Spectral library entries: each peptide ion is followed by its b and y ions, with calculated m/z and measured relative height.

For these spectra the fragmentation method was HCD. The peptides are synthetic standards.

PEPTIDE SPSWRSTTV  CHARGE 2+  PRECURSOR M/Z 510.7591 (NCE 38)
1. 118.086(11.0) [y1]
2. 185.092(27.0) [b2]
3. 219.134(11.0) [y2]
4. 272.124(4.0) [b3]
5. 467.243(8.0) [y8++]
6. 563.315(11.0) [y5]
7. 614.305(5.0) [b5]
8. 701.337(6.0) [b6]
9. 749.394(28.0) [y6]
10. 802.384(5.0) [b7]
11. 836.426(100.0) [y7]
12. 903.432(3.0) [b8]
13. 933.479(8.0) [y8]

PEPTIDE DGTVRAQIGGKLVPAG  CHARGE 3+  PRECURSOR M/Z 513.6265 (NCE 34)
1. 147.076(6.0) [y2]
2. 173.056(13.0) [b2]
3. 244.129(100.0) [y3]
4. 274.103(10.0) [b3]
5. 343.198(9.0) [y4]
6. 364.688(4.0) [b7++]
7. 529.273(5.0) [b5]
8. 542.299(4.0) [b11++]
9. 583.854(8.0) [y12++]
10. 598.841(24.0) [b12++]
11. 600.310(5.0) [b6]
12. 633.388(18.0) [y13++]
13. 641.398(6.0) [y7]
14. 648.375(26.0) [b13++]
15. 683.912(7.0) [y14++]
16. 698.420(18.0) [y8]
17. 728.369(42.0) [b7]
18. 841.453(10.0) [b8]
19. 898.474(4.0) [b9]
20. 955.496(8.0) [b10]
21. 1083.591(4.0) [b11]

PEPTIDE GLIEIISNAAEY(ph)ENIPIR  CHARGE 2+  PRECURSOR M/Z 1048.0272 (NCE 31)
1. 175.119(23.0) [y1]
2. 284.197(29.0) [b3]
3. 385.256(100.0) [y3]
4. 413.239(60.0) [b4]
5. 498.340(20.0) [y4]
6. 526.324(45.0) [b5]
7. 639.408(9.0) [b6]
8. 741.425(7.0) [y6]
9. 911.520(7.0) [b9]
10. 984.455(27.0) [y7]
11. 1113.498(22.0) [y8]
12. 1184.535(54.0) [y9]
13. 1255.572(42.0) [y10]
14. 1369.615(29.0) [y11]
15. 1456.647(80.0) [y12]
16. 1569.731(29.0) [y13]